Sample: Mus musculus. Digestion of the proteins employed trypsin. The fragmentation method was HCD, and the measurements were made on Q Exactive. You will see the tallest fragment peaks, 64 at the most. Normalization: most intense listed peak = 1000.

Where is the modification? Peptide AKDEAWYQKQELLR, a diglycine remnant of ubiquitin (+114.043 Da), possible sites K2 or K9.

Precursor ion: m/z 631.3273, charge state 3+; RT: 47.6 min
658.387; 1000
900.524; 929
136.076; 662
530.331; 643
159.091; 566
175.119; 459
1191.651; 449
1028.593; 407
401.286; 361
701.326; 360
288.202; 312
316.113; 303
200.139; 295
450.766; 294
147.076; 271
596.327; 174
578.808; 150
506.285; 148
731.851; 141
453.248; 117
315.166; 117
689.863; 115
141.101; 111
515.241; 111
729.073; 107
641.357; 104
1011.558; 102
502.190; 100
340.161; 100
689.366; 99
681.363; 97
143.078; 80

b6 at 701.326, y6 at 900.524 and y8 at 1191.651 can be matched with the modification on K9, but not with it on K2. Position of the modification: K9. Written out: AKDEAWYQK[GG]QELLR.

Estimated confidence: 99%
Assignments: 658.387 -> y5, 900.524 -> y6, 136.076 -> Imm-Y, 530.331 -> y4, 159.091 -> Imm-W, 175.119 -> y1, 1191.651 -> y8, 401.286 -> y3, 701.326 -> b6, 288.202 -> y2, 316.113 -> internal-DEA, 200.139 -> b2, 450.766 -> y6^2, 596.327 -> y8^2, 506.285 -> y7-NH3^2, 315.166 -> b3, 689.863 -> y9^2 iso1, 515.241 -> b5, 641.357 -> y5-NH3, 1011.558 -> y7-NH3, 502.190 -> internal-DEAW, 689.366 -> y9^2